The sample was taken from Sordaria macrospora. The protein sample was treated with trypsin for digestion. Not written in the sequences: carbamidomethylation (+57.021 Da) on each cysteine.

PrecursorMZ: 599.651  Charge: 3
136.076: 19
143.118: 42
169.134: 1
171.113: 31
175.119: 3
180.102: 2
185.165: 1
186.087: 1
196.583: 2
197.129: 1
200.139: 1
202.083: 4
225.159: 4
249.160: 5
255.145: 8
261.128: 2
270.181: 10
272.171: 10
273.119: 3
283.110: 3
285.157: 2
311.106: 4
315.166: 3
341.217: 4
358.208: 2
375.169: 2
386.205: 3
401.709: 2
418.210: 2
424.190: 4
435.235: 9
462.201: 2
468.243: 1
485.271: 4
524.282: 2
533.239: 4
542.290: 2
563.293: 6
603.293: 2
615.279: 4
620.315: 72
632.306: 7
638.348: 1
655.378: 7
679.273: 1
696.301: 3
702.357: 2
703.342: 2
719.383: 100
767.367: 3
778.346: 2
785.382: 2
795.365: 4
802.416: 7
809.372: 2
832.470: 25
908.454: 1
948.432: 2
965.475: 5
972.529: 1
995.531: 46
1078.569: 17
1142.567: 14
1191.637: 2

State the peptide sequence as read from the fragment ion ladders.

Precursor m/z = 599.651, charge = 3+, neutral mass = 1795.931 Da.

y series, read from the C-terminus, beginning at water plus a proton (19.018):
y1 175.119: +156.101 = R
y2 272.171: +97.052 = P
y3 435.235: +163.064 = Y
y4 563.293: +128.058 = Q
y5 620.315: +57.022 = G
y6 719.383: +99.068 = V
y7 832.470: +113.087 = L/I
y8 995.531: +163.061 = Y
y9 1142.567: +147.036 = M(+15.99)
The last y ion falls 654.37 short of MH+, which corresponds to a gap (residues unknown)

b series, read from the N-terminus, beginning at a proton (1.007):
b2 171.113: +170.106 = tentatively A + V, or G + L/I, order unknown
b3 270.181: +99.068 = V
b4 341.217: +71.036 = A
b6 542.290: +201.073 = tentatively N + S, order unknown
b7 655.378: +113.088 = L/I
b8 802.416: +147.038 = M(+15.99)
b9 965.475: +163.059 = Y
b10 1078.569: +113.094 = L/I

Combined: [gap 170.106]VA[gap 201.073]LM[Oxidation]YLVGQYPR. These steps give only the mass of each gap. L stands for leucine or isoleucine, which have the same mass.

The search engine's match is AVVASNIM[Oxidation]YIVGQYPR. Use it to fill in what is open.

AV accounts for the 170.106 gap (calc. 170.106).
SN accounts for the 201.073 gap (calc. 201.075).
Its calculated mass is 1795.929 Da, and the precursor gives 1795.931.

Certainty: 99%
Fragment ions: y1+ = 175.12, y2+ = 272.17, y3+ = 435.24, y4+ = 563.29, y5+ = 620.32, y6+ = 719.38, y7+ = 832.47, y8+ = 995.53, y9+ = 1142.57, b2+ = 171.11, b3+ = 270.18, b4+ = 341.22, b6+ = 542.29, b7+ = 655.38, b8+ = 802.42, b9+ = 965.48, b10+ = 1078.57, y2-NH3+ = 255.15, y3-NH3+ = 418.21, y5-NH3+ = 603.29, y6-NH3+ = 702.36, b6-H2O+ = 524.28, b7-NH3+ = 638.35, b8-NH3+ = 785.38, a2+ = 143.12, int(GQ) = 186.09, int(SN) = 202.08, int(IM[Oxidation]) = 261.13, int(ASN) = 273.12, int(M[Oxidation]Y-CO) = 283.11, int(VGQ) = 285.16, int(M[Oxidation]Y) = 311.11, int(SNI) = 315.17, int(NIM[Oxidation]) = 375.17, int(ASNI) = 386.21, int(IM[Oxidation]Y) = 424.19, int(SNIM[Oxidation]) = 462.20, immonium Y = 136.08